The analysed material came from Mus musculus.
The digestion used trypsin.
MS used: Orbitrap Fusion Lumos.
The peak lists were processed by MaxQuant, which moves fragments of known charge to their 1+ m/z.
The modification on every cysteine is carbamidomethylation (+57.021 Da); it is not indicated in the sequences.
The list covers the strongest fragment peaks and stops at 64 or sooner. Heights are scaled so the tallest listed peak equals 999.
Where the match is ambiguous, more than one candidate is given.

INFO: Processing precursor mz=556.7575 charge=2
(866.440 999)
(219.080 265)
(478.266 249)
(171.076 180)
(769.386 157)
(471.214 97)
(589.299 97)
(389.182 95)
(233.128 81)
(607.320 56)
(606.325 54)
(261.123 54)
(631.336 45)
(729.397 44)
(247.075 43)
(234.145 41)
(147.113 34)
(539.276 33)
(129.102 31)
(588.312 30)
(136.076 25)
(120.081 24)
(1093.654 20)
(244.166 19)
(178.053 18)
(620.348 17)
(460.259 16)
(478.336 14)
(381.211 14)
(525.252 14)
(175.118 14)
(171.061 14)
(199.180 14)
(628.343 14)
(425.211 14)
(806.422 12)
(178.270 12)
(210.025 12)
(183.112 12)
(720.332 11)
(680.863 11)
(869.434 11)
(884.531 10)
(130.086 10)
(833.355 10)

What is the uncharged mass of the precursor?
By the relation M = (m/z − 1.00728) × 2, M is 1111.500 Da.

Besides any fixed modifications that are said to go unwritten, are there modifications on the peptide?
Negative.

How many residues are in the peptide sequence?
Residue count: 9.

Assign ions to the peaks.
147.113: y1
234.145: y2
381.211: y3
478.266: y4
606.325: y5
769.386: y6
866.440: y7
247.075: b2
129.102: y1-H2O
130.086: y1-NH3
460.259: y4-H2O
588.312: y5-H2O
589.299: y5-NH3
425.211: y7-NH3++
219.080: a2
233.128: int(PY-CO)
261.123: int(PY)
389.182: int(PYQ)
720.332: int(PYQPFS)
120.081: immonium F
136.076: immonium Y

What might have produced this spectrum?
DMPYQPFSK
Match confidence: 0.99

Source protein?
Eukaryotic translation initiation factor 3 subunit D (Eif3d, O70194), residues 27 to 35.

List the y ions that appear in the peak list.
y1, y2, y3, y4, y5, y6 and y7.

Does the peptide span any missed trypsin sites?
No missed sites.

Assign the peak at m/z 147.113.
Assignment for m/z 147.113: y1, i.e. the last residue (K), charge 1+.